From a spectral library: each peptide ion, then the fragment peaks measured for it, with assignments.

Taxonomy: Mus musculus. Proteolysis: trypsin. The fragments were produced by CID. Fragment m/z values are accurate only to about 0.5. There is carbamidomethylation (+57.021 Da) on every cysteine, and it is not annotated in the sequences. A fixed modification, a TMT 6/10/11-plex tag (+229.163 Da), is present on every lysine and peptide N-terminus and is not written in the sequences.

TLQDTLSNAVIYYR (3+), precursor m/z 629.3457
```
230.2,4%
338.2,8% <y2>
376.2,11%
385.6,2%
394.6,2%
442.2,10%
451.3,9% <b6 2+>
472.0,2%
473.1,3%
475.2,4%
485.6,3%
493.3,2% <y8 2+>
494.7,6%
501.1,22% <y3>
502.1,3% <y3 iso1>
503.0,3%
529.2,3%
532.2,5%
534.2,6%
542.8,7%
549.8,2% <y9 2+>
551.8,3%
565.6,2%
572.2,3% <b3>
578.4,8%
579.3,4%
585.1,2%
586.0,3%
587.3,100% <b9 2+>
592.4,2%
600.0,2%
601.2,6%
602.9,38%
608.6,3%
611.4,15%
614.1,33% <y4>
615.1,7% <y4 iso1>
616.0,6%
616.9,3%
617.6,9%
620.1,3%
620.8,3%
621.8,2%
623.3,13% <precursor-H2O 3+>
635.9,3%
636.9,15% <b10 2+>
655.3,3%
656.9,2%
684.9,3%
687.3,4% <b4>
692.1,5%
693.3,43% <b11 2+>
694.6,4%
713.2,25% <y5>
714.4,7% <y5 iso1>
715.6,3%
718.0,3%
774.8,16% <b12 2+>
784.2,4% <y6>
788.2,4% <b5>
792.5,2%
856.7,7%
901.3,4% <b6>
985.3,7% <y8>
```
Chance of being right: 99%

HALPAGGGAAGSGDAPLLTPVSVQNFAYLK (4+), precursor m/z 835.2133
```
376.2,22% <y1>
377.2,5% <y1 iso1>
489.2,14% <y2>
490.2,5% <y2 iso1>
491.2,16%
492.4,4%
516.8,7% <b10 2+>
531.4,7%
587.8,4%
588.8,7% <b12 2+>
604.3,4%
617.6,4%
652.3,11% <y3>
653.2,7%
654.6,5%
655.6,6%
675.0,6%
687.4,21%
710.7,33% <b15 2+>
719.3,5% <b5>
723.2,8% <y4>
725.0,37%
729.4,4%
737.3,5%
748.1,4%
763.0,30%
777.9,63%
800.8,28%
805.0,82%
809.3,100%
810.6,5%
814.0,8%
815.9,6%
826.6,11%
839.2,7%
866.8,4%
872.7,52%
877.6,13%
890.6,7%
896.6,31%
915.3,42%
916.2,4%
922.8,24% <b19 2+>
944.6,4%
948.2,9%
949.2,4%
951.1,33% <y15-H2O 2+>
953.7,28%
960.1,21% <y15 2+>
982.2,5%
984.2,3%
988.3,11%
989.0,12%
1020.5,5% <b21 2+>
1030.2,5%
1031.1,9%
1081.7,5% <y18 2+>
1082.6,4%
1087.0,9%
1087.9,4%
1113.6,5% <b23 2+>
1153.7,5% <y20 2+>
1178.3,4%
1344.4,5%
```
Chance of being right: 99%

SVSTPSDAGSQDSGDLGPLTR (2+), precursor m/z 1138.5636
```
388.3,4% <a2>
416.3,10% <b2>
485.3,5% <b3-H2O>
486.3,4%
503.3,13% <b3>
504.3,4% <b3 iso1>
543.3,7% <y5>
560.3,5%
576.3,6% <a4>
586.3,7% <b4-H2O>
604.3,27% <b4>
605.3,12% <b4 iso1>
639.4,5% <y6-NH3>
656.3,78% <y6>
657.3,46%
658.2,4%
788.4,4% <b6>
828.4,3% <y8>
885.3,4% <b7-H2O>
886.4,3%
903.4,81% <b7>
904.4,60% <b7 iso1>
905.3,4%
915.4,58% <y9>
916.4,45%
917.3,6%
974.4,9% <b8>
975.4,6% <b8 iso1>
1031.7,11%
1108.0,5%
1115.0,5%
1117.1,22%
1121.1,24%
1123.8,4%
1130.1,32%
1246.5,7% <b11>
1247.5,4% <b11 iso1>
1302.6,7% <y13>
1303.5,11%
1344.6,3% <b12-NH3>
1361.5,33% <b12>
1362.6,51%
1363.7,5%
1373.6,48% <y14>
1374.8,100%
1449.7,3%
1489.6,4%
1524.6,3%
1576.7,3%
1603.6,5% <b15-NH3>
1620.7,33% <b15>
1621.8,90%
1655.7,3% <y17-NH3>
1672.7,16% <y17>
1673.7,57%
1674.7,11%
1733.7,4% <b16>
1734.7,11%
1773.7,3%
1774.7,8%
1791.8,7%
1860.8,4% <y19>
1861.9,24%
1960.7,7%
```
Chance of being right: 99%

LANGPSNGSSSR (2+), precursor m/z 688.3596
```
230.2,8%
315.3,5% <a1>
317.1,1%
343.2,11% <b1>
344.1,1%
386.3,2%
414.2,11% <b2>
470.6,2%
483.0,1%
493.0,2% <y5>
528.2,11% <b3>
529.2,1% <b3 iso1>
530.3,3%
540.0,1%
585.2,7% <b4>
590.0,3% <y6-NH3>
607.1,1%
635.8,2%
639.4,1%
644.1,1%
649.1,1%
653.0,3%
655.2,2%
660.0,2%
662.0,21%
664.1,4% <b5-H2O>
666.3,2%
667.2,4%
670.3,8%
671.3,3%
673.3,7%
676.9,1%
679.5,100% <precursor-H2O 2+>
716.9,1%
769.3,3% <b6>
774.3,1%
791.1,6% <y8>
830.3,1%
848.2,11% <y9>
849.1,2% <y9 iso1>
883.2,5% <b7>
902.2,1%
902.8,2%
940.3,3% <b8>
945.1,2%
962.3,15% <y10>
963.4,1% <y10 iso1>
1010.1,1%
1016.0,1%
1027.2,6% <b9>
1033.3,23% <y11>
1034.4,3% <y11 iso1>
1059.3,3%
1114.3,2%
1146.3,4%
1200.2,1%
1201.3,4% <b11>
1203.3,1%
1217.2,3%
1218.3,9%
1219.3,6%
1220.4,7%
1221.3,8%
1222.2,2%
```
Chance of being right: 99%

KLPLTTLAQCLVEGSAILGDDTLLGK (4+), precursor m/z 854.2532
```
376.2,8% <y1>
432.5,2%
433.2,36% <y2>
434.3,6% <y2 iso1>
546.3,20% <y3>
547.3,4% <y3 iso1>
599.8,9%
642.6,2%
659.3,4% <y4>
661.6,3%
684.7,4%
708.6,17%
712.9,2%
714.5,6%
743.6,2%
752.2,43%
754.1,3%
765.5,2%
775.7,3%
789.9,35%
792.9,4%
801.7,6%
809.0,8%
814.1,5%
828.1,2%
833.9,3%
835.7,3%
837.6,5%
840.0,3%
845.4,3%
885.8,3%
898.7,6%
899.4,7%
900.1,3%
913.4,6%
919.3,22%
920.2,2%
941.9,2%
942.8,2%
945.1,3%
951.1,92%
957.1,16%
963.5,10% <b13 2+>
989.2,3%
990.3,3%
991.4,3%
994.9,100%
1013.7,29%
1029.4,3%
1036.0,3%
1041.1,5%
1042.0,2%
1047.3,14% <y8>
1048.3,8% <y8 iso1>
1049.5,2%
1070.8,2%
1071.6,4%
1128.1,12% <b17 2+>
1160.5,3% <y9>
1162.6,3%
1163.6,9%
1184.2,7% <b18 2+>
1185.1,5%
1435.3,4%
```
Chance of being right: 99%